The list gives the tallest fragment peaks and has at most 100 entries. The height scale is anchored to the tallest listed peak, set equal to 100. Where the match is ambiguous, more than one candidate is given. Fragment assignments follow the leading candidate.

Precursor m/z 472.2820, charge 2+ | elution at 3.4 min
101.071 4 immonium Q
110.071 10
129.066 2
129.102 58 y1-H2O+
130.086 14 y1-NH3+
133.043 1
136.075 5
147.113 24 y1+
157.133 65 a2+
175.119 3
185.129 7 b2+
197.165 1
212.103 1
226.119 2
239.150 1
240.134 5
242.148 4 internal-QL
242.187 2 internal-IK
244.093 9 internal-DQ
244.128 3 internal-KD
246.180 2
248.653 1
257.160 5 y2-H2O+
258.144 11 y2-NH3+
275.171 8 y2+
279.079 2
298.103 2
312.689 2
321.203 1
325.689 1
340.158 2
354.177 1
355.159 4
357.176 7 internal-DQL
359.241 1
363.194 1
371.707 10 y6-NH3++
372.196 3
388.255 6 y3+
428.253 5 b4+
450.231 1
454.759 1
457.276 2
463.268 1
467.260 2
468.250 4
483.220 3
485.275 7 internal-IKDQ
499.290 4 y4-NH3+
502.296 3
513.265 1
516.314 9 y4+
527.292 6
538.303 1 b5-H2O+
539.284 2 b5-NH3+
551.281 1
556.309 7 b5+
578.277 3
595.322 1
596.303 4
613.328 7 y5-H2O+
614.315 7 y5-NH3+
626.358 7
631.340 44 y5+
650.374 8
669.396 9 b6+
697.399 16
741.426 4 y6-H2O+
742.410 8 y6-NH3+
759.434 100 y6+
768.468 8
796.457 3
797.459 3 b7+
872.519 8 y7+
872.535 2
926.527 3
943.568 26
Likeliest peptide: AIKDQLQK, secure, 99%
Calculated mass: 942.5498 Da
Precursor error: -0.4 ppm
Share of listed intensity explained: 74%
Bonds covered: 7 of 7
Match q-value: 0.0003
Order taken from the database: none

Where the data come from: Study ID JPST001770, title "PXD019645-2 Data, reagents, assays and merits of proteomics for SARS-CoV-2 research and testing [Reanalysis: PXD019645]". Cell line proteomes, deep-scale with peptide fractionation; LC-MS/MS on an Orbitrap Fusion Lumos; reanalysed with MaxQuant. Digestion was done with trypsin. The experiment used Orbitrap Fusion Lumos as its mass spectrometer.